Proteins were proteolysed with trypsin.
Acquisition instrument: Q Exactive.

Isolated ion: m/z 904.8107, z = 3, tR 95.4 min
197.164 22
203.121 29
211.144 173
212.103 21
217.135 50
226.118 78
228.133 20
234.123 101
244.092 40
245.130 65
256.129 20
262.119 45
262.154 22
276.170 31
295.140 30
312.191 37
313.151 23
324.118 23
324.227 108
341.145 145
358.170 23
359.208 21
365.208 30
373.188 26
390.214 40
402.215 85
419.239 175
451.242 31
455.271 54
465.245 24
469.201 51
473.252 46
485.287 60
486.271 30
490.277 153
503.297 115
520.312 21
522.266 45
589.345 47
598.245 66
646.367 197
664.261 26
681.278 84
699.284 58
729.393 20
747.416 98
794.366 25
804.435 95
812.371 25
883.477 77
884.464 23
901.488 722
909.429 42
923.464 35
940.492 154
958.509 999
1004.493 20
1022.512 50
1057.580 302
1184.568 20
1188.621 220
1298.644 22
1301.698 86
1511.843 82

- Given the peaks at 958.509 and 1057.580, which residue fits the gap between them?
  A difference of 99.071 is observed; it matches valine (V), residue mass 99.068.

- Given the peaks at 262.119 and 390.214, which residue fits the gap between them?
  The gap is 128.095, which matches lysine (K), residue mass 128.095.

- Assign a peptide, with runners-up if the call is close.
  1. NFKLPQDQETPIIMVGPGTGVAPFR	99%

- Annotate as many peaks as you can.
  419.239 [y3]; 490.277 [y4]; 589.345 [y5]; 646.367 [y6]; 747.416 [y7]; 804.435 [y8]; 901.488 [y9]; 958.509 [y10]; 1057.580 [y11]; 1188.621 [y12]; 1301.698 [y13]; 1511.843 [y15]; 262.119 [b2]; 390.214 [b3]; 503.297 [b4]; 1298.644 [b11]; 402.215 [y3-NH3]; 473.252 [y4-NH3]; 365.208 [y7-H2O++]; 883.477 [y9-H2O]; 884.464 [y9-NH3]; 940.492 [y10-H2O]; 373.188 [b3-NH3]; 485.287 [b4-H2O]; 486.271 [b4-NH3]; 1184.568 [b10-NH3]; 234.123 [a2]; 211.144 [internal-LP]; 212.103 [internal-GPG]; 217.135 [internal-IM-CO]; 226.118 [internal-PQ]; 228.133 [internal-GVA]; 244.092 [internal-QD]; 245.130 [internal-IM]; 256.129 [internal-PGT]; 276.170 [internal-FK]; 312.191 [internal-TPI]; 313.151 [internal-GPGT]; 324.227 [internal-PII]; 341.145 [internal-PQD]; 455.271 [internal-PIIM]; 469.201 [internal-PQDQ]; 598.245 [internal-PQDQE]

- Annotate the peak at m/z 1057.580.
  The ion y11 accounts for m/z 1057.580: the last 11 residues (VGPGTGVAPFR), charge 1+.

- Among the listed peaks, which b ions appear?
  b2, b3, b4 and b11.

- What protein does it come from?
  assimilatory sulfite reductase (NADPH) (BG04_31, A0A0B6AJV0), residues 447 to 471.

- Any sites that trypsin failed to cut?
  1, C-terminal to K3.